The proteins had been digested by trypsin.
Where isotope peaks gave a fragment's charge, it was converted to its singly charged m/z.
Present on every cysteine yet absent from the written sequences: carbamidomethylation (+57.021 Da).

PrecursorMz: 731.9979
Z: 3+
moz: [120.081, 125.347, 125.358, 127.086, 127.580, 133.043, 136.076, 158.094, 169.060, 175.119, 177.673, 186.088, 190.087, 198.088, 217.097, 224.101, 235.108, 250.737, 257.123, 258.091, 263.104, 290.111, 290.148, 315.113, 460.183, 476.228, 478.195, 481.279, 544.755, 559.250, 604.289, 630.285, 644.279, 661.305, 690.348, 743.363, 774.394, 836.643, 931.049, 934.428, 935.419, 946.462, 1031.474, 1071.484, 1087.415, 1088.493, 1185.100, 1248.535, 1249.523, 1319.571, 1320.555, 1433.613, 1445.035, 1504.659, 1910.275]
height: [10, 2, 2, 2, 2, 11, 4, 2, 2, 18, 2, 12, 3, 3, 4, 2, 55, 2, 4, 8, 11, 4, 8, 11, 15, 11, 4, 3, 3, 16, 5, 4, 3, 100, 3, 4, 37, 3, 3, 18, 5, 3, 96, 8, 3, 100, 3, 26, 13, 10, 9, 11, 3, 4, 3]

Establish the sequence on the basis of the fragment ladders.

Precursor m/z 731.9979, charge 3+, neutral mass 2192.972 Da.

We read the y series from the C-terminus, starting from water plus a proton (19.018):
y1 175.119: +156.101 = R
y2 290.148: +115.029 = D
y3 476.228: +186.080 = W
y4 604.289: +128.061 = Q
y5 661.305: +57.016 = G
y6 774.394: +113.089 = L/I
y7 934.428: +160.034 = C(+57.02)
y8 1031.474: +97.046 = P
y9 1088.493: +57.019 = G
y10 1248.535: +160.042 = C(+57.02)
y11 1319.571: +71.036 = A
y12 1433.613: +114.042 = N
y13 1504.659: +71.046 = A
Remainder from the last y ion to MH+: 689.32 = residues not identified by this step

b series, reading in from the N-terminus, initial value a proton (1.007):
b2 263.104: +262.097 = maybe D + F, or M + M; order not shown
b ion 478.195: +215.091 = maybe N + T, or Q + S; order not shown
b ion 690.348: +212.153 = maybe L/I + V; order not shown
b ion 946.462: +256.114 = maybe Q + Q

These singly charged ions give only part of the sequence: (262.097 Da)(215.091 Da)(212.153 Da)ANACGPCLGQWDR. L = Leu or Ile.

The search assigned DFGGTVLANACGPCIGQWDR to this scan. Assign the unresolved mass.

DF weighs 262.095, for the gap of 262.097.
GGT weighs 215.091, for the gap of 215.091.
VL weighs 212.152, for the gap of 212.153.
Total: 2192.973 Da calculated, 2192.972 Da from the precursor.

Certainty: 99%
Explained peaks: 175.119 is y1, 290.148 is y2, 476.228 is y3, 604.289 is y4, 661.305 is y5, 774.394 is y6, 934.428 is y7, 1031.474 is y8, 1088.493 is y9, 544.755 is y9(2+), 1248.535 is y10, 1319.571 is y11, 1433.613 is y12, 1504.659 is y13, 263.104 is b2, 478.195 is b5, 690.348 is b7, 946.462 is b10, 158.094 is y1-17, 644.279 is y5-17, 1071.484 is y9-17, 460.183 is b5-18, 559.250 is b6-18, 743.363 is b8-18, 235.108 is a2, 186.088 is internal-AN, 258.091 is internal-PC, 315.113 is internal-CGP, 120.081 is imm. F, 133.043 is imm. C(cam)